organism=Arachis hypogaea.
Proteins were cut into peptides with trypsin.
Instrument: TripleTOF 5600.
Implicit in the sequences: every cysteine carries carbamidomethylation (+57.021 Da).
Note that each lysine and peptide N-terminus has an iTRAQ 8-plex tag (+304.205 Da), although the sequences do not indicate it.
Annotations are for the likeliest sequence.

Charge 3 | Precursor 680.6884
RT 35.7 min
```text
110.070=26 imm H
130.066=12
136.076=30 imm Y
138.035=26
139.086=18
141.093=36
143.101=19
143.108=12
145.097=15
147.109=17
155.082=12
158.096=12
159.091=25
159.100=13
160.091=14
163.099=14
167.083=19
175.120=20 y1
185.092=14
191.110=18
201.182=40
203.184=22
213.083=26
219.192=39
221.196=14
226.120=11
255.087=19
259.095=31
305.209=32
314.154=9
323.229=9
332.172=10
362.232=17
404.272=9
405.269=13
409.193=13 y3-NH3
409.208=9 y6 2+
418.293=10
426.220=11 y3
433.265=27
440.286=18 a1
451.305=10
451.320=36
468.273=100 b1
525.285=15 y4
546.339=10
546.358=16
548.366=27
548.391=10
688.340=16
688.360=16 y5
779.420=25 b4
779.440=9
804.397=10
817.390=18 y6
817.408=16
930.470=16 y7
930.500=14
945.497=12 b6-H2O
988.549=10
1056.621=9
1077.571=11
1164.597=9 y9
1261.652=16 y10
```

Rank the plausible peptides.
- YPDVPSFLEYVHNR 99%

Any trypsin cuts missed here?
None present.

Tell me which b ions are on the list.
b1 and b4.

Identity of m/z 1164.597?
m/z 1164.597 = y9; the last 9 residues (SFLEYVHNR), charge 1+.